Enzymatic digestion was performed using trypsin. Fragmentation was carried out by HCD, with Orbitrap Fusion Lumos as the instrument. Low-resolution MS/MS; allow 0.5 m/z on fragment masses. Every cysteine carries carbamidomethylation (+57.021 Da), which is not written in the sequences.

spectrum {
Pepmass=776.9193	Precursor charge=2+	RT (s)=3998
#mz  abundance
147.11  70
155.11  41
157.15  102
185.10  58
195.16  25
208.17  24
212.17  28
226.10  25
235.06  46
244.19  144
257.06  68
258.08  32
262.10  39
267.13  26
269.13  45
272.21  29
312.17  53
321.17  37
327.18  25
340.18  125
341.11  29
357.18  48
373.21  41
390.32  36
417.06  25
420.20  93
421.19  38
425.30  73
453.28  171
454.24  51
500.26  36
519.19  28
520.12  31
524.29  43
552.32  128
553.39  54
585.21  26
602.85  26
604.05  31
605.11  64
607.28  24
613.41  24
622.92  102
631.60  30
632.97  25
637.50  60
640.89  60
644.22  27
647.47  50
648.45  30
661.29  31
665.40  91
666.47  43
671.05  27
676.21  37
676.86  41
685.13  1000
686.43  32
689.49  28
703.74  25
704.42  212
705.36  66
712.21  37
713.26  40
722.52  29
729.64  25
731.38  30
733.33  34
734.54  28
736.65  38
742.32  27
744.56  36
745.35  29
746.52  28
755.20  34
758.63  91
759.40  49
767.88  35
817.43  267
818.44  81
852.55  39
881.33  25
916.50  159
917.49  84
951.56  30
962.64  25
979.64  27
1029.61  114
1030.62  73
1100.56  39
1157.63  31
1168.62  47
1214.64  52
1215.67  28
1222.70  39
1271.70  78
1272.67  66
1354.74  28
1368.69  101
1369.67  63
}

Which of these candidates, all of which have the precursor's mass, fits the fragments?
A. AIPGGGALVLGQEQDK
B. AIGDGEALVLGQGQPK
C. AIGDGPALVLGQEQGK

Candidate A, AIPGGGALVLGQEQDK. b and y ions with a match: 20 for A, 6 for B and 6 for C.

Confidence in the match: 0.99
Peak labels: 685.13 is y_14^2; 817.43 is y_7; 704.42 is y_6; 453.28 is b_6; 916.50 is y_8; 244.19 is y_2-18; 1029.61 is y_9; 157.15 is a_2; 1368.69 is y_14; 917.49 is y_8 M+1; 818.44 is y_7 M+1; 1271.70 is y_13; 1030.62 is y_9 M+1; 425.30 is a_6; 147.11 is y_1; 705.36 is y_6 M+1; 1272.67 is y_13 M+1; 1369.67 is y_14 M+1; 637.50 is b_8; 185.10 is b_2; 1214.64 is y_12; 454.24 is b_6 M+1; 647.47 is y_5; 524.29 is b_7; 373.21 is y_3-17; 1100.56 is y_10; 262.10 is y_2; 321.17 is b_4-18; 390.32 is y_3; 686.43 is y_6-18; 1157.63 is y_11; 519.19 is y_4; 1215.67 is y_12 M+1